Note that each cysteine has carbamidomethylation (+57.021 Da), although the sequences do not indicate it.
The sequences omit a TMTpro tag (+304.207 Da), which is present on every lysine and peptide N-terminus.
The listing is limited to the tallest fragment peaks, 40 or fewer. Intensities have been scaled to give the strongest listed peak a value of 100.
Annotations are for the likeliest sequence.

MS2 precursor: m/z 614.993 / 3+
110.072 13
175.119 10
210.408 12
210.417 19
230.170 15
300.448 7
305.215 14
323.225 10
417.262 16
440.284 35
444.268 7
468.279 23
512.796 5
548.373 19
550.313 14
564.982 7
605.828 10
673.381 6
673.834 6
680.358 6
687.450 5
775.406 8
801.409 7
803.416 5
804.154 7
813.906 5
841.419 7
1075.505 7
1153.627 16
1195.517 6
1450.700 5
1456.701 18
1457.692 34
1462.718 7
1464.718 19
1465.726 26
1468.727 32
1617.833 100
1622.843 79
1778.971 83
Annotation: 548.373 (y2 +PK); 417.262 (y4++ +ER); 550.313 (y6++ +HE); 468.279 (b1 +Y); 687.450 (y3-NH3); 605.828 (y7-H2O++); 680.358 (b3-CH4SO); 1075.505 (b6-CH4SO); 440.284 (a1); 110.072 (immonium H); 305.215 (cleaved tag)
Peptide call: YM(+15.99)EHEERPK, 0.99
Chemical formula: C68[13C]14H129N17[15N]4O24S
Monoisotopic mass: 1841.9591 Da
Cleavages seen: 4 of 8
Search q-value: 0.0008
Species: Homo sapiens

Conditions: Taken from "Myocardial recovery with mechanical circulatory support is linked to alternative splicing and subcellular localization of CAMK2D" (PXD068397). The sample comes from Homo sapiens. The digestion used trypsin. The experiment used Q Exactive HF-X as its mass spectrometer. Multiply charged fragments may be listed at their singly charged m/z, since the data were charge-deconvoluted.